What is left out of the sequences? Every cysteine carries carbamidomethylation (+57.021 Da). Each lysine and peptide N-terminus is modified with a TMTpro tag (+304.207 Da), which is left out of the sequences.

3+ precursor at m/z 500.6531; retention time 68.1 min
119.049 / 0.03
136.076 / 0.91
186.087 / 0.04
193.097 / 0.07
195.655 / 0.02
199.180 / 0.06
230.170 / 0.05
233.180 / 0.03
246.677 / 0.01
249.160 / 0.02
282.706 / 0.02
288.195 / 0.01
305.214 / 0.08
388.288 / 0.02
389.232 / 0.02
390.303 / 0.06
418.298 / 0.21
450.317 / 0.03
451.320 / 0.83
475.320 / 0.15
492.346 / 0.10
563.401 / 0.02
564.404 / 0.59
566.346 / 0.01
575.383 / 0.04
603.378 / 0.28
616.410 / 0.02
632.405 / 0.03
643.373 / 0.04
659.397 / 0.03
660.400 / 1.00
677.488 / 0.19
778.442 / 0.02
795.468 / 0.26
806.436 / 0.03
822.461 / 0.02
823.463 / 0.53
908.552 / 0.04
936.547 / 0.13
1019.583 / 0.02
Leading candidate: IGQGYLIK, probability 0.99
Monoisotopic mass: 1498.9368 Da | Cleavages seen: 7 of 7 | Measured neutral mass: 1498.937 Da | Residues whose order the peaks leave open: none
Peak labels:
136.076 imm(Y)
186.087 internal-GQ
282.706 y2++
305.214 intact tag
390.303 a1+
418.298 b1+
451.320 y1+
475.320 b2+
564.404 y2+
575.383 a3+
603.378 b3+
632.405 a4+
643.373 b4-NH3+
660.400 b4+
677.488 y3+
795.468 a5+
806.436 b5-NH3+
823.463 b5+
908.552 a6+
936.547 b6+

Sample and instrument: The sample material stems from Rattus norvegicus. Sample details: material: hippocampus; time: young adult (8 weeks old at start); tmt mix: ethanol gavage and water gavage rats; fraction: 18. Digested with trypsin. What were the spectra measured on? Q Exactive HF.